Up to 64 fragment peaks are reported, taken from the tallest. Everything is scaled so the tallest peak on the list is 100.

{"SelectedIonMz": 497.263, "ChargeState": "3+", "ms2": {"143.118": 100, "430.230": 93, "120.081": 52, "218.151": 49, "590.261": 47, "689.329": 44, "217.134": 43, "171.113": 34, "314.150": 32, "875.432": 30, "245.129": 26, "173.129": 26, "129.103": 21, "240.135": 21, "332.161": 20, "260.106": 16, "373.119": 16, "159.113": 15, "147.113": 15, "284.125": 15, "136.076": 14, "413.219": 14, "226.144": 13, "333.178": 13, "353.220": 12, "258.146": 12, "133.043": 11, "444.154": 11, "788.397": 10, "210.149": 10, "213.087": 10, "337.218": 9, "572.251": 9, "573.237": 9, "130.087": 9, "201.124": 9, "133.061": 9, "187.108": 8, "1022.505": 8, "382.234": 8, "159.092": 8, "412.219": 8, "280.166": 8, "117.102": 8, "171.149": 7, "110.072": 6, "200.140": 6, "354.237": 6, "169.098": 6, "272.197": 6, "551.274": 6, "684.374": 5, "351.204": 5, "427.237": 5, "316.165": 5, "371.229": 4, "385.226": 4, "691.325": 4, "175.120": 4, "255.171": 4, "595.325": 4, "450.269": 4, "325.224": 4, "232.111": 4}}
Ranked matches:
1. AVSLPFSVVC(+57.02)PDAK (secure)
Mods: carbamidomethylation on C10 | Monoisotopic mass: 1488.7647 Da | Share of listed intensity explained: 82% | Observed mass: 1488.767 Da
Labelled peaks:
imm. F 120.08
y1-H2O 129.10
y1-NH3 130.09
imm. C(cam) 133.04
a2 143.12
y1 147.11
int(VS-CO) 159.11
int(VS-H2O) 169.10
b2 171.11
int(VS) 187.11
y2-H2O 200.14
y2-NH3 201.12
int(PD) 213.09
int(PF-CO) 217.13
y2 218.15
int(VC(+57.02)-CO) 232.11
b3-H2O 240.14
int(PF) 245.13
b3 258.15
int(VC(+57.02)) 260.11
int(PDA) 284.13
int(PFS-H2O) 314.15
int(PFS) 332.16
y3 333.18
b4-H2O 353.22
b4 371.23
int(C(+57.02)PD) 373.12
y4-H2O 412.22
y4 430.23
int(C(+57.02)PDA) 444.15
b5-H2O 450.27
y10-H2O++ 551.27
y5-H2O 572.25
y5-NH3 573.24
y5 590.26
b7-H2O 684.37
y6 689.33
y7 788.40
y8 875.43
y9 1022.51

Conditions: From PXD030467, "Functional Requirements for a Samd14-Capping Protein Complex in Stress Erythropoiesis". Measurements were performed with Q Exactive as the instrument.